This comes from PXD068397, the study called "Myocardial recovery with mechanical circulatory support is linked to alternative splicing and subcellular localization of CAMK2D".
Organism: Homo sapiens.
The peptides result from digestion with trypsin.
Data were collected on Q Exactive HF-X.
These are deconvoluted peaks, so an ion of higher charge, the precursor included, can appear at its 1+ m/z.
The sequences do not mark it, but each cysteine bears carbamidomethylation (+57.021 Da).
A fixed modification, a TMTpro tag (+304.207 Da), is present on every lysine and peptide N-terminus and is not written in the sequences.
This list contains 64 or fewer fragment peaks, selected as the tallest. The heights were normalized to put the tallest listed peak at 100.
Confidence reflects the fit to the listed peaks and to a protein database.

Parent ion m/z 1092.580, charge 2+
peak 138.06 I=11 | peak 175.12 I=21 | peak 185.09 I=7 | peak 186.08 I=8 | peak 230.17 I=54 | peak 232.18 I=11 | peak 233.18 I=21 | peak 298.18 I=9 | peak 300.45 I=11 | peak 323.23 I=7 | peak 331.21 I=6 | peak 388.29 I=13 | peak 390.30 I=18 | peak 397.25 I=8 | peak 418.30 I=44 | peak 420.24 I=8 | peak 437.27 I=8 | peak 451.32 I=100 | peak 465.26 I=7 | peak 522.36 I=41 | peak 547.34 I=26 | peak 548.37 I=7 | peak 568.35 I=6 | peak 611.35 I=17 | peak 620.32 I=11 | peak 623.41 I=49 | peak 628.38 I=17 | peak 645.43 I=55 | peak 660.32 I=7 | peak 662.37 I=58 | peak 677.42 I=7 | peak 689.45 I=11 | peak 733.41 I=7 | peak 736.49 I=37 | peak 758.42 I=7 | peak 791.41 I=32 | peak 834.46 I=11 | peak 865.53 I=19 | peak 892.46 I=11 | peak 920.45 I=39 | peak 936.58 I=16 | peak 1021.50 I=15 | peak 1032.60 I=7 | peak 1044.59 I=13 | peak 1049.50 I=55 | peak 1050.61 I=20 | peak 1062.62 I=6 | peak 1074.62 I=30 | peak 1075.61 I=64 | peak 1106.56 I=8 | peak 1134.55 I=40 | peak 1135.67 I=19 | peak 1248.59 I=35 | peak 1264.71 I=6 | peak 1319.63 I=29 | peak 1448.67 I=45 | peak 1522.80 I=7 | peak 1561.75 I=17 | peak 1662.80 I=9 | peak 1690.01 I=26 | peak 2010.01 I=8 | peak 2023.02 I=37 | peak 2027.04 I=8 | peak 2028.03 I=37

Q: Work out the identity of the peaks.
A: 451.32 y_1; 522.36 y_2; 623.41 y_3; 736.49 y_4; 865.53 y_5; 1050.61 y_7; 1134.55 b_7; 1248.59 b_8; 1319.63 b_9; 1448.67 b_10; 1561.75 b_11; 1662.80 b_12; 1032.60 y_7-18; 1106.56 a_7

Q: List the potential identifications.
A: AEEEEEINAELTAK
Conf.: almost certain, 99%

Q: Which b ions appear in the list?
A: b7, b8, b9, b10, b11 and b12.

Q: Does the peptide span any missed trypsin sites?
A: The peptide contains none.